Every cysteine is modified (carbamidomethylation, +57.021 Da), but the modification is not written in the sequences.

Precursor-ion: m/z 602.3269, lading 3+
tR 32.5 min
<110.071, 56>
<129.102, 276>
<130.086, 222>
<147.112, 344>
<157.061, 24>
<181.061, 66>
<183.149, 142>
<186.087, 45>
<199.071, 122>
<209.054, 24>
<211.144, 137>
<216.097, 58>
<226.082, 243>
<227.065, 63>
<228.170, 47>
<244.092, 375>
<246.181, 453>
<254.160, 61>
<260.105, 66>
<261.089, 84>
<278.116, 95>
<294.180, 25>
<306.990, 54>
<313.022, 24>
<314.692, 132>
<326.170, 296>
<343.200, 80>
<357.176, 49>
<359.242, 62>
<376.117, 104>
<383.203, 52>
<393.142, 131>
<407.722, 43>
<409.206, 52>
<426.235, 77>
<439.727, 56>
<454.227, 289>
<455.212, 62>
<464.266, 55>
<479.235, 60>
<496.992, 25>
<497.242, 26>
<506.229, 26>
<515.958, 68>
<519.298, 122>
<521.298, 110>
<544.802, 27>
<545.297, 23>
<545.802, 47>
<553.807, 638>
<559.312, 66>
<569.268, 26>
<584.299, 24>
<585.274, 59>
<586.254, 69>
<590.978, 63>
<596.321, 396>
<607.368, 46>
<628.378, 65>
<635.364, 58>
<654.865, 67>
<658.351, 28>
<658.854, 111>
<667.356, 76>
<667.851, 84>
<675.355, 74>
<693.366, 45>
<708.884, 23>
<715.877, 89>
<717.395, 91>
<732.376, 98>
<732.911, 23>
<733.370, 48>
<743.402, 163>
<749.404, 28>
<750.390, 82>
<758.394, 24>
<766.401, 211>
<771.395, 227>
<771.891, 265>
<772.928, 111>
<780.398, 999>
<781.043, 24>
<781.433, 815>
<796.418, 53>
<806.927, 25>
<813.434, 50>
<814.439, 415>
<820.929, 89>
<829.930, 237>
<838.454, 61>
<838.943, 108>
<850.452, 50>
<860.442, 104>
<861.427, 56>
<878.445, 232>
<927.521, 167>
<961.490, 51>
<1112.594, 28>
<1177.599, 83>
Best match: ENPRPVGQLADRPEVK (prob. 0.99)
Modified residues: none
Chemical formula: C77H129N25O25
Precursor error: -0.2 ppm
Matched intensity: 60%
Bond coverage: 14 of 15
Protein: Reticulon-1 (RTN1, Q16799)
Location: 372-387
Taxon: Homo sapiens
Measured neutral mass: 1803.959 Da
Order not fixed by the main ion series: P5-V6
Interpreted peaks: {"y(1)-H2O": 129.10, "y(1)-NH3": 130.09, "y(1)": 147.11, "int. GQ": 186.09, "a(2)": 216.10, "b(2)-H2O": 226.08, "b(2)-NH3": 227.07, "y(2)-H2O": 228.17, "b(2)": 244.09, "y(2)": 246.18, "int. PR": 254.16, "y(5)++": 314.69, "int. PEV": 326.17, "int. RPE": 383.20, "y(7)++": 407.72, "b(8)++": 439.73, "y(8)++": 464.27, "b(4)-H2O": 479.24, "b(4)": 497.24, "y(14)+++": 521.30, "y(15)+++": 559.31, "prec-H2O+++": 596.32, "y(5)": 628.38, "int. PRPVGQ": 635.36, "y(12)++": 654.87, "b(12)-H2O++": 658.35, "b(12)++": 667.36, "b(6)-H2O": 675.36, "b(6)": 693.37, "b(13)++": 715.88, "b(7)-H2O": 732.38, "y(13)++": 732.91, "y(6)": 743.40, "b(7)": 750.39, "b(14)-H2O++": 771.40, "b(14)-NH3++": 771.89, "y(14)-NH3++": 772.93, "b(14)++": 780.40, "y(7)": 814.44, "b(15)-H2O++": 820.93, "b(15)++": 829.93, "a(8)": 850.45, "b(8)-H2O": 860.44, "b(8)-NH3": 861.43, "b(8)": 878.45, "y(8)": 927.52, "y(10)": 1112.59, "b(11)": 1177.60}

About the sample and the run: The sample was sourced from Homo sapiens. The fragmentation method was HCD.